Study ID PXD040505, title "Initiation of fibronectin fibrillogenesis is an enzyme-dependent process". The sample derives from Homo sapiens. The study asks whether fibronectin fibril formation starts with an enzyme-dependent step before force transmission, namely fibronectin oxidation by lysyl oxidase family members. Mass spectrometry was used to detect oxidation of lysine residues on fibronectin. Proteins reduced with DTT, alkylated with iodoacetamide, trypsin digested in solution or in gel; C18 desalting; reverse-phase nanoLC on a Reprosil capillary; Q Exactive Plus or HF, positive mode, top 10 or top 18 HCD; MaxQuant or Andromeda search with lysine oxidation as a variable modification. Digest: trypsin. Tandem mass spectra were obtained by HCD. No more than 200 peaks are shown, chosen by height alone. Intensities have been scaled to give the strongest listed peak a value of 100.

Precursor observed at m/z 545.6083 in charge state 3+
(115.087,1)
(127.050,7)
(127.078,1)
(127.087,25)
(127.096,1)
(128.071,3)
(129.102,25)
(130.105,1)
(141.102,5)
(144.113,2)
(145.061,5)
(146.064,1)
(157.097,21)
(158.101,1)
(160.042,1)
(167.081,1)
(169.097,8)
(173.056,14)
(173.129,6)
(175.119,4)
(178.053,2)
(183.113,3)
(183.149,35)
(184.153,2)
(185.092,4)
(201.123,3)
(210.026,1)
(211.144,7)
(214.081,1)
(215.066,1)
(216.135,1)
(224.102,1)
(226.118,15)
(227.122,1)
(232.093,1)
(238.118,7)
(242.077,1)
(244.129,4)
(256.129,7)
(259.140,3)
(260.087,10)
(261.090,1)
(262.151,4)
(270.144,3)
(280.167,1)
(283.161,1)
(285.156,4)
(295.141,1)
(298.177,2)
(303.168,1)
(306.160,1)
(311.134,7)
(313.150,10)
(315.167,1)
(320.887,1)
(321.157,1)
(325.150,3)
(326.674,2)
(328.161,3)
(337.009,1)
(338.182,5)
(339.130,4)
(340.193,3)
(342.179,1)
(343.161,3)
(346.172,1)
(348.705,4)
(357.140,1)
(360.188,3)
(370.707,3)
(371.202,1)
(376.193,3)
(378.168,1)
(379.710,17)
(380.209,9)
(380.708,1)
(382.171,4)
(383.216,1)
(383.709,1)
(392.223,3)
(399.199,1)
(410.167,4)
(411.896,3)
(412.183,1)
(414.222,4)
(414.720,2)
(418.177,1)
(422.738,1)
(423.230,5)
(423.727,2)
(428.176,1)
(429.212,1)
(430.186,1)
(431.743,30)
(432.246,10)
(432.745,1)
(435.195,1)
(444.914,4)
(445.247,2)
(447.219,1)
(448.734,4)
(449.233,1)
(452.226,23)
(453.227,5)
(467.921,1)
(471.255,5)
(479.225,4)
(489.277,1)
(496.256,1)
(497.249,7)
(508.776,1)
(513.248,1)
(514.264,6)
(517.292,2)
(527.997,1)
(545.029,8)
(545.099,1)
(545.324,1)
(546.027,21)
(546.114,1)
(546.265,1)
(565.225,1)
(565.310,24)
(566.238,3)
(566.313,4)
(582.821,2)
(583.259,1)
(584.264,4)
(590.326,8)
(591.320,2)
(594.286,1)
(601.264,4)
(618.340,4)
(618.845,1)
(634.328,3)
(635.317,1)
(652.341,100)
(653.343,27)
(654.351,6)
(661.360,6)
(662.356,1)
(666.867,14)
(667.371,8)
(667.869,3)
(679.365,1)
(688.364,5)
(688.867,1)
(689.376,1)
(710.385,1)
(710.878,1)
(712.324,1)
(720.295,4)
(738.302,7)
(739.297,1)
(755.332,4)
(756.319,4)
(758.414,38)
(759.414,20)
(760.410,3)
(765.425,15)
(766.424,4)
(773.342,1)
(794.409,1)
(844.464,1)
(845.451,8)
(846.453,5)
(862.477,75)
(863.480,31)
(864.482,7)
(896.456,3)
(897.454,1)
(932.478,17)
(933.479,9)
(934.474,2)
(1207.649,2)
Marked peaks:
175.12  y(1) +R
338.18  y(2) +Y
452.23  y(3) +N
565.31  y(4) +I
283.16  y(4)^2
652.34  y(5) +S
326.67  y(5)^2
765.43  y(6) +I
383.22  y(6)^2
862.48  y(7) +P
431.74  y(7)^2
517.29  y(8)^2 +K(carb)
1207.65  y(10) +SS
688.36  y(12)^2 +PA
173.06  b(2) +GD
260.09  b(3) +S
357.14  b(4) +P
428.18  b(5) +A
773.34  b(8) +SSK(carb)
321.16  y(2)-NH3
435.20  y(3)-NH3
634.33  y(5)-H2O
635.32  y(5)-NH3
844.46  y(7)-H2O
845.45  y(7)-NH3
422.74  y(7)-H2O^2
423.23  y(7)-NH3^2
508.78  y(8)-NH3^2
679.37  y(12)-H2O^2
242.08  b(3)-H2O
339.13  b(4)-H2O
410.17  b(5)-H2O
755.33  b(8)-H2O
756.32  b(8)-NH3
378.17  b(8)-H2O^2
145.06  a(2)
232.09  a(3)
141.10  internal-PA-CO
157.10  internal-SP-CO
167.08  internal-SP-H2O
169.10  internal-PA
173.13  internal-IS-CO
183.11  internal-IS-H2O
183.15  internal-PI-CO
185.09  internal-SP
201.12  internal-IS
211.14  internal-PI
238.12  internal-SPA-H2O
256.13  internal-SPA
259.14  internal-SK(carb)
280.17  internal-PIS-H2O
298.18  internal-PIS
315.17  internal-SIN
328.16  internal-SSK(carb)-H2O
343.16  internal-SPAS
346.17  internal-SSK(carb)
514.26  internal-PASSK(carb)
146.06  a(2) iso1
158.10  internal-SP-CO iso1
184.15  internal-PI-CO iso1
261.09  b(3) iso1
423.73  y(7)-NH3^2 iso1
432.25  y(7)^2 iso1
432.75  y(7)^2 iso2
453.23  y(3) iso1
566.31  y(4) iso1
653.34  y(5) iso1
654.35  y(5) iso2
688.87  y(12)^2 iso1
689.38  y(12)^2 iso2
766.42  y(6) iso1
846.45  y(7)-NH3 iso1
863.48  y(7) iso1
864.48  y(7) iso2
Rank 1: GDSPASSK(carb)PISINYR
Chance of being right: 0.90
Could also be: none in contention
Modified residues: carbamylation on K8 | Monoisotopic mass: 1633.8060 Da | Bonds covered: 12 of 14 | Taxon: Homo sapiens | Precursor neutral mass: 1633.803 Da